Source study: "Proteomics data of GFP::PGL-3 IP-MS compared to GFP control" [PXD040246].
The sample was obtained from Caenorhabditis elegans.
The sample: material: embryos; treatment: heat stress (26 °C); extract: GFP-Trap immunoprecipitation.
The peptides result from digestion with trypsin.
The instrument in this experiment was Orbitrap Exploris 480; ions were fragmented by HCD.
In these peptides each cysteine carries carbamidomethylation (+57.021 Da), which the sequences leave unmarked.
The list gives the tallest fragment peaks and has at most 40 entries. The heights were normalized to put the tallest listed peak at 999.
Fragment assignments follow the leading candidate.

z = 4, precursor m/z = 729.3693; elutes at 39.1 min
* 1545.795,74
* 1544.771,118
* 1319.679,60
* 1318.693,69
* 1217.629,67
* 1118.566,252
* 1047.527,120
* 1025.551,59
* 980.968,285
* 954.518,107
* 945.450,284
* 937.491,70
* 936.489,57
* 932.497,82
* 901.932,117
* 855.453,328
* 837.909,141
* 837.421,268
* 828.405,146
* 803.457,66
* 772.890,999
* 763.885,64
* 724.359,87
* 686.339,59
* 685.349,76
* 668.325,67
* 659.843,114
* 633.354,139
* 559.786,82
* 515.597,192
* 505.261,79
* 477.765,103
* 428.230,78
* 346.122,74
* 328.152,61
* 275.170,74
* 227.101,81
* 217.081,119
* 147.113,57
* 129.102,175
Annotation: 772.89 is y(14)(2+); 855.45 is b(8); 980.97 is y(18)(2+); 945.45 is y(17)(2+); 1118.57 is y(10); 515.60 is y(14)(3+); 129.10 is y(1)-18; 828.41 is y(15)-18(2+); 633.35 is y(5); 1047.53 is y(9); 217.08 is int SE; 1544.77 is y(14); 901.93 is y(16)(2+); 659.84 is y(12)(2+); 954.52 is b(9); 477.77 is b(9)(2+); 724.36 is y(13)(2+); 559.79 is y(10)(2+); 932.50 is y(8); 227.10 is int EP; 505.26 is y(4); 428.23 is b(8)(2+); 685.35 is b(6); 346.12 is int SEE; 275.17 is y(2); 937.49 is b(9)-17; 1217.63 is y(11); 668.33 is b(6)-17; 803.46 is y(7); 763.89 is y(14)-18(2+); 1025.55 is b(10); 147.11 is y(1)
Best candidate: QKVEEALGVASEEPETVADEAVKTEQK, probability 0.99
Modifications: none | Elemental formula: C123H204N32O49 | Protein match: Tetratricopeptide SHNi-TPR domain-containing protein (nasp-2, O17687) | Organism: Caenorhabditis elegans | Precursor neutral mass: 2913.448 Da